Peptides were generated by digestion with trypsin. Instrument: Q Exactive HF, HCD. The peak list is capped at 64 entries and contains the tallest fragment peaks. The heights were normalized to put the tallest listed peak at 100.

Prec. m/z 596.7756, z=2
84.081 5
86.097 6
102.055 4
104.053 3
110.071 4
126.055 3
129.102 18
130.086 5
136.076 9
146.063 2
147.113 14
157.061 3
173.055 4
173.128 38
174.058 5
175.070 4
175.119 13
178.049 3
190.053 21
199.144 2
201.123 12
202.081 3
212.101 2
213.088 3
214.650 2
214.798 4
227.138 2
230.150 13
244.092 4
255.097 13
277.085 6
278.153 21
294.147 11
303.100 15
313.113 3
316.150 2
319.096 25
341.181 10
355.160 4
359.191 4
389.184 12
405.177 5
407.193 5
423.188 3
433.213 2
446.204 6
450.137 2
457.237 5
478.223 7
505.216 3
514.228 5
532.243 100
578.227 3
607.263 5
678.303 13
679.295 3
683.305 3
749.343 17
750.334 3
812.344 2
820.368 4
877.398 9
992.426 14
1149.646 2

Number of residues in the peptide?
Peptide length = 12 residues.

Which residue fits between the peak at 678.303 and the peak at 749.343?
The separation is 71.040, consistent with alanine (A) at residue mass 71.037.

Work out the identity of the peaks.
y1 +R 175.12, y4 +STD 478.22, y5 +E 607.26, y6 +A 678.30, y7 +A 749.34, y8 +A 820.37, y9 +G 877.40, y10 +D 992.43, b2 +SL 201.12, b3 +D 316.15, b4-18 355.16, a2 173.13, internal DGA 244.09, L/I immonium 86.10, E immonium 102.06

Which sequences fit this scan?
{"SLDGAAAESTDR": "high, 99%"}

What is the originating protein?
Protein 4.1 (Epb41, Q3UH12, Mus musculus), residues 266 to 277.

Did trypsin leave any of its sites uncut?
No missed sites.

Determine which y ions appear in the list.
y1, y4, y5, y6, y7, y8, y9 and y10.